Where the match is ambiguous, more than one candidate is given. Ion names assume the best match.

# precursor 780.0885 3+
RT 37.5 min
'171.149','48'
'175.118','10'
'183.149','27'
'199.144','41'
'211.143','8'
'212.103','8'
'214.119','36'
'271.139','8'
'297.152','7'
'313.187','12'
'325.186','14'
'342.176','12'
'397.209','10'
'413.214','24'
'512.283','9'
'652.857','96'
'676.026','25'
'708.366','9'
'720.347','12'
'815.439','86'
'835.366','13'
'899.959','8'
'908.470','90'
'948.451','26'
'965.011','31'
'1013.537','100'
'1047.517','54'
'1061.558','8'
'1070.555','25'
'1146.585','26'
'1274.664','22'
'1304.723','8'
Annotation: 175.118 -> y1; 652.857 -> y11 2+; 815.439 -> y14 2+; 908.470 -> y16 2+; 965.011 -> y17 2+; 1013.537 -> y18 2+; 676.026 -> y18 3+; 1070.555 -> y19 2+; 199.144 -> b2; 313.187 -> b3; 899.959 -> y16-NH3 2+; 1061.558 -> y19-H2O 2+; 171.149 -> a2; 183.149 -> int(PL-CO); 211.143 -> int(PL); 212.103 -> int(NP); 214.119 -> int(VN); 325.186 -> int(NPL); 397.209 -> int(PLGE)
Candidates, best first:
1. VVNPLGEPIDGKGPIQYTERR (0.90)
Molecular formula: C103H168N30O32; Calculated monoisotopic mass: 2337.2441 Da; Precursor error: -0.2 ppm; Matched intensity: 75%; Bond coverage: 7 of 20; Observed mass: 2337.244 Da; Residues whose order the peaks leave open: G6-E7, P8-D10, G11-R20

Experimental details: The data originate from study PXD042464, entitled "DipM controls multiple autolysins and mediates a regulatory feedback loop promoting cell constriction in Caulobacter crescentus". The sample analysed here came from Caulobacter vibrioides. The sample: strain: NA1000 derivative; material: cells; extract: anti-FLAG co-immunoprecipitation after formaldehyde crosslinking. Cleavage enzyme: trypsin. Fragment spectra were generated by HCD and measured on Q Exactive Plus.